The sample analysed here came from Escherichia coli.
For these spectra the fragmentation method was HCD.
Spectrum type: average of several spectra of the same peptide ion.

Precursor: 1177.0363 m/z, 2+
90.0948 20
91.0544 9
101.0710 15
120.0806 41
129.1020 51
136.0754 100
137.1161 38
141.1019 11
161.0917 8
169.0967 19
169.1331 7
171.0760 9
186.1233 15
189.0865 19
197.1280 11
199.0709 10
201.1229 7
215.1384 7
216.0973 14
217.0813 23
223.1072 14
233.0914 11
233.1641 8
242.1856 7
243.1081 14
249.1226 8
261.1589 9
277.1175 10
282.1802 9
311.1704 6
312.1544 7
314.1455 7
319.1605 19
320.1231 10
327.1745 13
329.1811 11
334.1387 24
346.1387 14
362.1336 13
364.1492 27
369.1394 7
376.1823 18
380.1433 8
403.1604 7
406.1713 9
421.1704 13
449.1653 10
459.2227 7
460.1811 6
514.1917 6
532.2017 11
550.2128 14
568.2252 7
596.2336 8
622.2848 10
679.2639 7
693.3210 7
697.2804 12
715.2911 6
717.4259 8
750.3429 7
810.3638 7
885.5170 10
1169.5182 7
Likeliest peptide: TSYSEFLN[+0.9840]QLANQYASCLKGD
Chance of being right: 85%
Lower-ranked matches: TSYSEFLNQLAN[+0.9840]QYASCLKGD (5%)
PTMs: deamidation on N8
Calculated monoisotopic mass: 2352.0580 Da
Order not fixed by the main ion series: T1-S2, Y3-E5, L7-L10, A11-Y14, S16-L18, K19-D21
Ions assigned, assuming the first:
90.0948 20 n/a
91.0544 9 n/a
101.0710 15 imm Q
120.0806 41 imm F
129.1020 51 n/a
136.0754 100 imm Y
137.1161 38 n/a
141.1019 11 n/a
161.0917 8 a2
169.0967 19 n/a
169.1331 7 n/a
171.0760 9 b2-H2O
186.1233 15 n/a
189.0865 19 b2
197.1280 11 n/a
199.0709 10 n/a
201.1229 7 n/a
215.1384 7 n/a
216.0973 14 n/a
217.0813 23 n/a
223.1072 14 n/a
233.0914 11 n/a
233.1641 8 n/a
242.1856 7 n/a
243.1081 14 n/a
249.1226 8 n/a
261.1589 9 n/a
277.1175 10 n/a
282.1802 9 n/a
311.1704 6 n/a
312.1544 7 n/a
314.1455 7 int(ANQ)
319.1605 19 y3
320.1231 10 n/a
327.1745 13 n/a
329.1811 11 n/a
334.1387 24 b3-H2O
346.1387 14 int(SEF-H2O)
362.1336 13 int(YSE-H2O)
364.1492 27 int(SEF)
369.1394 7 n/a
376.1823 18 int(FLN[+0.9840])
380.1433 8 int(YSE)
403.1604 7 n/a
406.1713 9 int(NQY)
421.1704 13 b4-H2O
449.1653 10 n/a
459.2227 7 n/a
460.1811 6 n/a
514.1917 6 n/a
532.2017 11 n/a
550.2128 14 b5-H2O
568.2252 7 b5
596.2336 8 n/a
622.2848 10 y6
679.2639 7 n/a
693.3210 7 y7
697.2804 12 b6-H2O
715.2911 6 b6
717.4259 8 n/a
750.3429 7 n/a
810.3638 7 b7-H2O
885.5170 10 n/a
1169.5182 7 y11